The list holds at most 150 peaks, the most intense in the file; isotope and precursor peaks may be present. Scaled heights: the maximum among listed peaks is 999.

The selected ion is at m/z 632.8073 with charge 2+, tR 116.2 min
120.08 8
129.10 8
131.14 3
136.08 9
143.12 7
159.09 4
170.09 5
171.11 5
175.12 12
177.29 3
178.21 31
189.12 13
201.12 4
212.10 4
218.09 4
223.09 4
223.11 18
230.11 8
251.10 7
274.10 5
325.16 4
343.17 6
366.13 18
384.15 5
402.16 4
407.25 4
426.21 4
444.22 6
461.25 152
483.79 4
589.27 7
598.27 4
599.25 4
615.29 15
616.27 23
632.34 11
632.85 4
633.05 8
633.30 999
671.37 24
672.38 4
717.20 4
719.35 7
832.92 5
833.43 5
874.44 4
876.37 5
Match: SYDLDPGAGSLGI - 90%
Modifications: none | Elemental formula: C55H85N13O21 | Calculated monoisotopic mass: 1263.5983 Da | Mass error: +1.4 ppm | Matched intensity: 7% | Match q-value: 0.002 | From protein: Apolipoprotein F (EGK_03804, A0A8J8YD62) | Location: 314-326 | Protein's organism: Macaca mulatta | Observed mass: 1263.600 Da
Assignments:
| m/z | ion |
|---|---|
| 136.08 | imm Y |
| 171.11 | y2-H2O |
| 189.12 | y2 |
| 223.11 | a2 |
| 251.10 | b2 |
| 366.13 | b3 |
| 671.37 | y8 |
| 876.37 | b9 |

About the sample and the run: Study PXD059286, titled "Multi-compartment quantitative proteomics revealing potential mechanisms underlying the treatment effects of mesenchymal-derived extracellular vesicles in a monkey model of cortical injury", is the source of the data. Sample species: Macaca mulatta. High Select depletion of abundant plasma proteins, detergent-cocktail extraction, precipitation and on-pellet trypsin digestion (SEPOD); nano-LC on 65 cm CSH C18 column, 180 min gradient, Orbitrap Fusion Lumos DDA, 240k MS1, HCD MS2 in Orbitrap. The protease used was trypsin. Instrument: Orbitrap Fusion Lumos, HCD.